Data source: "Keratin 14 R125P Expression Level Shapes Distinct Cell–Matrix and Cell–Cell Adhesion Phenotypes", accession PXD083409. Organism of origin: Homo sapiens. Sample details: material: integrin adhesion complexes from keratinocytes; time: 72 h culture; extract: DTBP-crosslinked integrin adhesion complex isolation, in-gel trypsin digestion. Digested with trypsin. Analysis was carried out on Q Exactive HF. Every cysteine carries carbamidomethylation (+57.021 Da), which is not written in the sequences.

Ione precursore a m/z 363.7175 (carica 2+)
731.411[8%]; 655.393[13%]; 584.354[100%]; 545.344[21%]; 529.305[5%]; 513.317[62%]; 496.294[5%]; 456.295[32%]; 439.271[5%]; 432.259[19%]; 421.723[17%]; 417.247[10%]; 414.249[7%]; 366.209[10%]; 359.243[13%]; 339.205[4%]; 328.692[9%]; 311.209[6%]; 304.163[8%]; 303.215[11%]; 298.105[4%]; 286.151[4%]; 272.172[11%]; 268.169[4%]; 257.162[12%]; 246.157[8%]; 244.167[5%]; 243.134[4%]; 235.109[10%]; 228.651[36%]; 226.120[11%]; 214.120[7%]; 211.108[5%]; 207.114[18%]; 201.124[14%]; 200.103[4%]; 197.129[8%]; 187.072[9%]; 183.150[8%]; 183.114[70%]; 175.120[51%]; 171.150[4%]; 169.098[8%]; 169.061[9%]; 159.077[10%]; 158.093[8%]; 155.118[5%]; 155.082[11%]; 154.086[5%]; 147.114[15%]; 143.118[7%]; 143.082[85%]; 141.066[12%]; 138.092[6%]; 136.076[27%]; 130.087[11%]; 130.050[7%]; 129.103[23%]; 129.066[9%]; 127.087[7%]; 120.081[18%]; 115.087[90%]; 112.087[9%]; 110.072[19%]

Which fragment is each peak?
584.354: y6, 115.087: a2, 143.082: b2, 513.317: y5, 175.120: y1, 228.651: y4++, 456.295: y4, 655.393: y7, 359.243: y3, 257.162: y5++, 155.082: internal GP, 226.120: internal AGP, 112.087: imm. R-NH3, 129.066: internal AG, 158.093: y1-NH3, 246.157: y2, 127.087: internal GP-CO, 214.120: b3, 496.294: y5-NH3, 439.271: y4-NH3, 200.103: internal AAG, 268.169: internal GPL, 339.205: internal AGPL

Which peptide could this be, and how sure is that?
1) AAAGPLAR, almost certain

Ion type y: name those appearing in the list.
y1, y2, y3, y4, y5, y6 and y7.

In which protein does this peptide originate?
Neuropeptide W (NPW, Q8N729), residues 68 to 75.

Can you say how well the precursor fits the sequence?
Referenced to the computed m/z of 363.7165, the error is +2.8 ppm.